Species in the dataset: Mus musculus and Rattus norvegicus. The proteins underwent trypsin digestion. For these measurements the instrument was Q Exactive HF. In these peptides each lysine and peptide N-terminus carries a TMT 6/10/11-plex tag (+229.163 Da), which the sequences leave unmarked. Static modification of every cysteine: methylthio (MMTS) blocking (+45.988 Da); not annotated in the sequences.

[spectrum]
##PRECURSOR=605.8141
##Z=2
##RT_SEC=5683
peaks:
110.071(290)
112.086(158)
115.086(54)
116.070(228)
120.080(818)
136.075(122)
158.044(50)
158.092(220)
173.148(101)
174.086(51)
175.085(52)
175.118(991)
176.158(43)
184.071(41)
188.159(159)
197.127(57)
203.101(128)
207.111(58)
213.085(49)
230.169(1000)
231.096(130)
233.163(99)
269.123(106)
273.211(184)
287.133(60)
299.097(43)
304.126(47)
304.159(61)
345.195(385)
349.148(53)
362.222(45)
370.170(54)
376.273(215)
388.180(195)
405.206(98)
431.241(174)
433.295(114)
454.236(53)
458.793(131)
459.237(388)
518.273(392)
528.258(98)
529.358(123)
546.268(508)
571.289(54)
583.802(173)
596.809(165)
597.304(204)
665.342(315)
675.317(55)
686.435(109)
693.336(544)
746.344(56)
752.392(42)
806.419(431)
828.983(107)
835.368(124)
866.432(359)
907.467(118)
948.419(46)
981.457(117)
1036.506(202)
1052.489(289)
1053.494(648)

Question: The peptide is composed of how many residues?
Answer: 8 residues long.

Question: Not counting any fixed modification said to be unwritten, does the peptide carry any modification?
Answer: No, there is none to report.

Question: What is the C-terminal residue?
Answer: Arginine [R].

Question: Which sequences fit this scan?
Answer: DNSFITER 99%

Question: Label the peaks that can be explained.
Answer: 175.118 (y1 +R); 304.159 (y2 +E); 405.206 (y3 +T); 752.392 (y6 +SFI); 866.432 (y7 +N); 345.195 (b1 +D); 459.237 (b2 +N); 546.268 (b3 +S); 693.336 (b4 +F); 806.419 (b5 +I); 907.467 (b6 +T); 1036.506 (b7 +E); 158.092 (y1-NH3); 287.133 (y2-NH3); 388.180 (y3-NH3); 528.258 (b3-H2O); 431.241 (a2); 518.273 (a3); 665.342 (a4); 596.809 (parent-H2O^2+); 597.304 (parent-NH3^2+); 203.101 (int. TE-CO); 213.085 (int. TE-H2O); 231.096 (int. TE); 349.148 (int. NSF); 112.086 (R-NH3 immonium); 120.080 (F immonium); 230.169 (intact tag)

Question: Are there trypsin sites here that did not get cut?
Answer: There are none.

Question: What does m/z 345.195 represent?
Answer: The signal at m/z 345.195 is annotated b1: the first residue (D), charge 1+.